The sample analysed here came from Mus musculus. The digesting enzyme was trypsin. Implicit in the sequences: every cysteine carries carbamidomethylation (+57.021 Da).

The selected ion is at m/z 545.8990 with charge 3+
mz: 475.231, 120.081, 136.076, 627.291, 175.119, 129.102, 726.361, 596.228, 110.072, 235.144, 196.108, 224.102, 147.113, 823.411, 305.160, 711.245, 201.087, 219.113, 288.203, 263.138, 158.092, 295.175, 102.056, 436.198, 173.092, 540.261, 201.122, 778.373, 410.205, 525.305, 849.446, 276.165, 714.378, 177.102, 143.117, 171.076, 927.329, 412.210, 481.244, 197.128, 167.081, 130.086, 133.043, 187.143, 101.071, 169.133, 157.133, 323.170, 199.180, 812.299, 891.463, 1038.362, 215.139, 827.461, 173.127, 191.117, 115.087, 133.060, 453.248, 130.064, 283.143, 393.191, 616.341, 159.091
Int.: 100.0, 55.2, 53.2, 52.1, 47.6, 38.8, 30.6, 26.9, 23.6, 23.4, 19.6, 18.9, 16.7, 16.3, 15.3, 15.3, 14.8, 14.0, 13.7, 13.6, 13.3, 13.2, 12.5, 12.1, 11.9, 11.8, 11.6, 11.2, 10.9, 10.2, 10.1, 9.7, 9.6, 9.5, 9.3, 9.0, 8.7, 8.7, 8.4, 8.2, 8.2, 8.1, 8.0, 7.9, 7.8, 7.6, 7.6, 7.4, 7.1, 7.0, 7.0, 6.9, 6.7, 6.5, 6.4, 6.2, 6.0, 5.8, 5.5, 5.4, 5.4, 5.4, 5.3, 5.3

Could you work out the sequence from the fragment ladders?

With a charge of 3+, the precursor at m/z 545.8990 amounts to 1634.675 Da as a neutral molecule.

y ions: C-terminus first, starting mass water plus a proton (19.018):
y1 175.119: +156.101 = R
y2 276.165: +101.046 = T
y3 436.198: +160.033 = C(+57.02)
y4 596.228: +160.030 = C(+57.02)
y5 711.245: +115.017 = D
y6 812.299: +101.054 = T
y7 927.329: +115.030 = D
MH+ exceeds the last y ion by 708.35, corresponding to a gap that this step does not resolve

b series, N-terminal residue first, counted from a proton (1.007):
b2 263.138: +262.131 = a gap that may be V + Y (this step gives no order)
b3 410.205: +147.067 = F
b4 481.244: +71.039 = A

b 481.244 plus y 927.329 differs from the neutral mass plus two protons by 228.12 = a gap that may be D + L/I, or E + V (this step gives no order)

Together the steps give [262.131 Da]FA[228.12 Da]DTDCCTR, with each open stretch written as its mass.

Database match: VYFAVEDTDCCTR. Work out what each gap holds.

VY weighs 262.132, for the gap of 262.131.
VE weighs 228.111, for the gap of 228.12.
Total: 1634.670 Da calculated, 1634.675 Da from the precursor.

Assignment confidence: very strong
Fragment annotation: y_1+ (175.119), y_2+ (276.165), y_3+ (436.198), y_4+ (596.228), y_5+ (711.245), y_6+ (812.299), y_7+ (927.329), b_2+ (263.138), b_3+ (410.205), b_4+ (481.244), y_1-NH3+ (158.092), y_8-H2O+ (1038.362), a_2+ (235.144), a_4+ (453.248), imm E (102.056), imm F (120.081), imm C(cam) (133.043), imm Y (136.076)